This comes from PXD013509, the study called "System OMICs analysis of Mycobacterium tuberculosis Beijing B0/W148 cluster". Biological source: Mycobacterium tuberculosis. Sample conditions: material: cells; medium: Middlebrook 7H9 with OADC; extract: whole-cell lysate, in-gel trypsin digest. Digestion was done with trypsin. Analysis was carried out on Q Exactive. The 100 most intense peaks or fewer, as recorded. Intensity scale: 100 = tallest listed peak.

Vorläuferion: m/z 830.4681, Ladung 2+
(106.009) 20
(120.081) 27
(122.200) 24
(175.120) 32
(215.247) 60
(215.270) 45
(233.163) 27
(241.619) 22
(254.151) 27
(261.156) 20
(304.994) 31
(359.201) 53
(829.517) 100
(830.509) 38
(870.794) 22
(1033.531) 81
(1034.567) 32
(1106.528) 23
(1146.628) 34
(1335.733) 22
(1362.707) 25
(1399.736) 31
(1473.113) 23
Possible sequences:
1) FLGPVLGGVQPVHPSR: 90%
Modifications: none; Formula: C77H122N22O19; Calculated monoisotopic mass: 1658.9257 Da; Mass error: -2.4 ppm; Intensity explained: 27%; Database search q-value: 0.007; Protein: Glutamate racemase (murI, P9WPW9); Measured neutral mass: 1658.922 Da; Order not shown by the fragments: F1-L2, G3-V5, L6-H13, P14-S15
Peak labels:
ion	m/z
y3	359.201
y11	1146.628
y1	175.120
imm(F)	120.081
int(GPV)	254.151
a2	233.163
b2	261.156